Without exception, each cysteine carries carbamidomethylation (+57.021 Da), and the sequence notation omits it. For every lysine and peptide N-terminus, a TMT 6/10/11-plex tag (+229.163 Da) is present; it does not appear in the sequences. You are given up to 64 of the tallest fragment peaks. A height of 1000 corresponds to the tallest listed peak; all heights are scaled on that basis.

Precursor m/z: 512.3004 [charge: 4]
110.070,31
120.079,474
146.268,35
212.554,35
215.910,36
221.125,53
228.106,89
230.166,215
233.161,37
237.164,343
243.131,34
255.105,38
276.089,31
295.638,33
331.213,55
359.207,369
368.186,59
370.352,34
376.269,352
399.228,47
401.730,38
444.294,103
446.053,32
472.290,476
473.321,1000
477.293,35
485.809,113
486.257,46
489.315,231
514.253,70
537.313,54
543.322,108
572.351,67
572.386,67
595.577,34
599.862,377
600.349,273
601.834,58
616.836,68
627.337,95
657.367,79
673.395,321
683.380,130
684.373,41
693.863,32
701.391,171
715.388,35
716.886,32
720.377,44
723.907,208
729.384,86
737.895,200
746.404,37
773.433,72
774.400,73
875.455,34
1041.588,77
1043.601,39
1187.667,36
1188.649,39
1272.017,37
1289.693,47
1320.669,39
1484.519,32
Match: ELQTFIDRLEVPK, 99%
Modifications: only the fixed ones
Chemical formula: C88[13C]8H158N20[15N]2O26
Monoisotopic mass: 2045.1927 Da
Error: -9.8 ppm
Bonds covered: 11 of 12
Protein match: Microtubule cross-linking factor 3 (Mtcl3, Q6NZL0)
Order taken from the database: L9-E10
Peaks accounted for: 120.08 [Imm-F]; 230.17 [intact tag]; 237.16 [y2 2+]; 243.13 [LE internal]; 331.21 [a1]; 359.21 [b1]; 376.27 [y1]; 399.23 [RLE internal]; 444.29 [a2]; 472.29 [b2]; 473.32 [y2]; 477.29 [y6-NH3 2+]; 485.81 [y6 2+]; 514.25 [DRLE internal]; 543.32 [y7 2+]; 572.35 [a3]; 572.39 [y3]; 599.86 [y8 2+]; 600.35 [b3]; 616.84 [b8 2+]; 673.40 [y9 2+]; 683.38 [b4-H2O]; 701.39 [b4]; 729.38 [b10-NH3 2+]; 737.90 [b10 2+]

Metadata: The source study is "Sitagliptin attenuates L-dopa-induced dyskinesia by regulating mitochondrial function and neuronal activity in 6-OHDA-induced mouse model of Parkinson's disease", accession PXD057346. The sample was prepared from Mus musculus. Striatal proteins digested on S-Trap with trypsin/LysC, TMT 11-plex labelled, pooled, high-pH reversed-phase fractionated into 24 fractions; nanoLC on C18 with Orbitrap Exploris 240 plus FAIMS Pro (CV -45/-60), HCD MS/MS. The sample: run type: fraction series; material: striatum; mixed conditions: vehicle + L-dopa and sitagliptin + L-dopa; fraction: fraction 11. Protease for the digest: trypsin. Spectra were acquired by HCD fragmentation; the instrument was Orbitrap Exploris 240.